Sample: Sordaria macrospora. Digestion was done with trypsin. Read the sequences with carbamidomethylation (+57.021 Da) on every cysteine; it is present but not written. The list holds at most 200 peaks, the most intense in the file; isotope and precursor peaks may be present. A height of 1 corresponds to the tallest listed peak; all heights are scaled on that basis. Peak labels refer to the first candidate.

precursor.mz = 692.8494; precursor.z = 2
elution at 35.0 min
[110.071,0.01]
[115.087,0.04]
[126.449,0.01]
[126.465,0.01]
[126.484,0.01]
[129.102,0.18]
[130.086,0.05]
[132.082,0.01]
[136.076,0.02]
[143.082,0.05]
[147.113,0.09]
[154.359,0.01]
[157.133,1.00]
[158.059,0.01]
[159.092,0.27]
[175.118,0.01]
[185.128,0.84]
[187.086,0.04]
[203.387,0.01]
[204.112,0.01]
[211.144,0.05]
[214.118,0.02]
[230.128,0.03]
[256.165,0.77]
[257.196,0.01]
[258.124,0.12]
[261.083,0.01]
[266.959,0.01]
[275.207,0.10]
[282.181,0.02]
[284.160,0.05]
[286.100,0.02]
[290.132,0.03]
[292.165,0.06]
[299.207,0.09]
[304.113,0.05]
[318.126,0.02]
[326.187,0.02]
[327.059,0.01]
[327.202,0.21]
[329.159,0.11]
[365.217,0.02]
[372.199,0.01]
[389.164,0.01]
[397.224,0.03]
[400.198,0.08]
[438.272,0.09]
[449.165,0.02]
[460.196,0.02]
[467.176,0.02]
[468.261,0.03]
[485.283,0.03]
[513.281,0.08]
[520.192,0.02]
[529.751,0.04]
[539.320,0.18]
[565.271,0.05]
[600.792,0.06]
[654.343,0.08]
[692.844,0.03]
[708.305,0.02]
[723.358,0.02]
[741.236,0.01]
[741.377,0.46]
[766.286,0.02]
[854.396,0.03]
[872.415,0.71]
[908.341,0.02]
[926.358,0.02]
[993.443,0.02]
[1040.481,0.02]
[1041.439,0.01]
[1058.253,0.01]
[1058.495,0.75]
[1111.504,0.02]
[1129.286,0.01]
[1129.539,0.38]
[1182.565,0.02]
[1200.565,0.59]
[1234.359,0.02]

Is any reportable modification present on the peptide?
The answer is no.

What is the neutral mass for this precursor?
That works out to 1383.684 Da: (m/z − 1.00728) × 2.

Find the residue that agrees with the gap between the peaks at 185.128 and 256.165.
Delta = 71.037; match: alanine (A) (residue mass 71.037).

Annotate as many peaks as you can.
115.087 AA-CO internal, 129.102 y1-H2O, 130.086 y1-NH3, 136.076 imm Y, 143.082 AA internal, 147.113 y1, 157.133 a2, 159.092 imm W, 185.128 b2, 230.128 AW-CO internal, 256.165 b3, 257.196 y2-H2O, 258.124 AW internal, 275.207 y2, 290.132 WM-CO internal, 292.165 YK internal, 299.207 a4, 304.113 SDT internal, 318.126 WM internal, 327.202 b4, 329.159 AAW internal, 389.164 AWM internal, 438.272 y3, 467.176 SDTY internal, 485.283 a5, 513.281 b5, 529.751 y8 2+, 539.320 y4, 565.271 y9 2+, 600.792 y10 2+, 654.343 y5, 741.377 y6, 872.415 y7, 1040.481 y8-H2O, 1058.495 y8, 1129.539 y9, 1182.565 y10-H2O, 1200.565 y10

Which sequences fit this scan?
AIAAWMSDTYKK
Probability correct: 99%

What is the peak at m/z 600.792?
The identity of the m/z 600.792 peak is y10 2+: the last 10 residues (AAWMSDTYKK), charge 2+.

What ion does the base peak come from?
Identity of m/z 157.133: a2 - the first 2 residues (AI), charge 1+, minus CO.